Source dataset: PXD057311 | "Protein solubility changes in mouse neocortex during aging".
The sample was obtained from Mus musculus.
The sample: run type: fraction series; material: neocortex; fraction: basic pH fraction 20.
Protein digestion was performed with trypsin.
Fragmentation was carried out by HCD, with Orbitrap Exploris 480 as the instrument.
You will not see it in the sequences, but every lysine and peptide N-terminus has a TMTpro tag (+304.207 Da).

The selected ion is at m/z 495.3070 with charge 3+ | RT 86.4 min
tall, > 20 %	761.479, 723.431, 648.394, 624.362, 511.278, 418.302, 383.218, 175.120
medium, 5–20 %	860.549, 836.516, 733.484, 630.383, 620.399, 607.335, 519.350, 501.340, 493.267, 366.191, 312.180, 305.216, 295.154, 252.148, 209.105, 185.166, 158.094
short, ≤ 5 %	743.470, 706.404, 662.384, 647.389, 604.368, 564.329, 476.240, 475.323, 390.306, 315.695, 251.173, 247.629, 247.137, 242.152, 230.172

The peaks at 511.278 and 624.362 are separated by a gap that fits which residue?
The residue matching the gap of 113.084 is leucine or isoleucine (L/I), residue mass 113.084.

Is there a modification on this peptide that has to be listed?
No.

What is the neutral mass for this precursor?
Mass (neutral) 1482.899 Da, computed as (m/z − 1.00728) × 3.

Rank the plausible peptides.
LTELVLQAHR
How sure: 0.99

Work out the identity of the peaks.
175.120 -> y1; 312.180 -> y2; 383.218 -> y3; 511.278 -> y4; 624.362 -> y5; 723.431 -> y6; 836.516 -> y7; 418.302 -> b1; 519.350 -> b2; 648.394 -> b3; 761.479 -> b4; 860.549 -> b5; 158.094 -> y1-NH3; 295.154 -> y2-NH3; 366.191 -> y3-NH3; 493.267 -> y4-H2O; 247.629 -> y4-NH3^2; 607.335 -> y5-NH3; 706.404 -> y6-NH3; 501.340 -> b2-H2O; 630.383 -> b3-H2O; 743.470 -> b4-H2O; 390.306 -> a1; 620.399 -> a3; 733.484 -> a4; 209.105 -> int. AH; 242.152 -> int. LQ; 305.216 -> whole tag

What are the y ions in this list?
y1, y2, y3, y4, y5, y6 and y7.

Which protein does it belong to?
Ras-related protein Rab-15 (Rab15, Q8K386), residues 165 to 174.

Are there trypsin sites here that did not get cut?
No site was missed.